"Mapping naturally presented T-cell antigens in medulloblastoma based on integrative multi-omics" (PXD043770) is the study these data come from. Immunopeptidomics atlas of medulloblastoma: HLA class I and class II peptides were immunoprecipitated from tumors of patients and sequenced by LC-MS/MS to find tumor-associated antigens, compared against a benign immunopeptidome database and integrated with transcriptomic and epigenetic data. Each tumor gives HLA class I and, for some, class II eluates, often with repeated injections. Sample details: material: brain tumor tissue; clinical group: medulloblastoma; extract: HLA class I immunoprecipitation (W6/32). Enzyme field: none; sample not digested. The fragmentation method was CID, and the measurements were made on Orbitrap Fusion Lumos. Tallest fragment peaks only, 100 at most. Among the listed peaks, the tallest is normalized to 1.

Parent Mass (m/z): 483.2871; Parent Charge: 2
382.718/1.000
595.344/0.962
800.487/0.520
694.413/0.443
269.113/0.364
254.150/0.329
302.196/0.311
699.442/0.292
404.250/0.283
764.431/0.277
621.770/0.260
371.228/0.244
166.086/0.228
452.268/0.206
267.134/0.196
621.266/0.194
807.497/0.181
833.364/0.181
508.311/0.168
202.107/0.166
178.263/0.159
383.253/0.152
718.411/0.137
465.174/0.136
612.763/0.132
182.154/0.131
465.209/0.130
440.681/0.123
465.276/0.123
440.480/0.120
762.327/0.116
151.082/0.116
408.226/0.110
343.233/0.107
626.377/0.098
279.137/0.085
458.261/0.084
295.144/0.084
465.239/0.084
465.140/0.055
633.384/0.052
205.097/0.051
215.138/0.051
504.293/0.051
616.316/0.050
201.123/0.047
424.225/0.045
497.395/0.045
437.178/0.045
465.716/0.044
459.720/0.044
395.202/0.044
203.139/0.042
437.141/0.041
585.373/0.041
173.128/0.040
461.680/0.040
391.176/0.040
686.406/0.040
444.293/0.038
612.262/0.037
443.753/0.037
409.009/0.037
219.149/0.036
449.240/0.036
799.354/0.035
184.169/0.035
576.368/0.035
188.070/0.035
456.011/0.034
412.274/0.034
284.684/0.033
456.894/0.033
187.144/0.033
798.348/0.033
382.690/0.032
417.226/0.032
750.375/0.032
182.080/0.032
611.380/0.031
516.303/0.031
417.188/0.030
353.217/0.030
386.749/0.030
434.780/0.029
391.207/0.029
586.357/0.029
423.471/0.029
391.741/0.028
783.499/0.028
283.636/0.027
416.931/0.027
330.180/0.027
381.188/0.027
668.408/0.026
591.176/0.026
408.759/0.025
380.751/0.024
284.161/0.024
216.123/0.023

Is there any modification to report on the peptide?
No reportable modification.

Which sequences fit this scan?
GTLVSKITF
Reliability: very strong, 99%
Alternatives: none found

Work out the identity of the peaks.
- 166.086: y1 +F
- 267.134: y2 +T
- 508.311: y4 +KI
- 595.344: y5 +S
- 694.413: y6 +V
- 807.497: y7 +L
- 404.250: y7 2+
- 371.228: b4
- 458.261: b5 +S
- 586.357: b6 +K
- 699.442: b7 +I
- 800.487: b8 +T
- 254.150: b3-H2O
- 353.217: b4-H2O
- 391.741: b8-H2O 2+
- 343.233: a4

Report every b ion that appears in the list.
b4, b5, b6, b7 and b8.

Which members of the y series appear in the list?
y1, y2, y4, y5, y6 and y7.

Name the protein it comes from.
Mediator of RNA polymerase II transcription subunit 1 (MED1, Q15648), residues 390 to 398.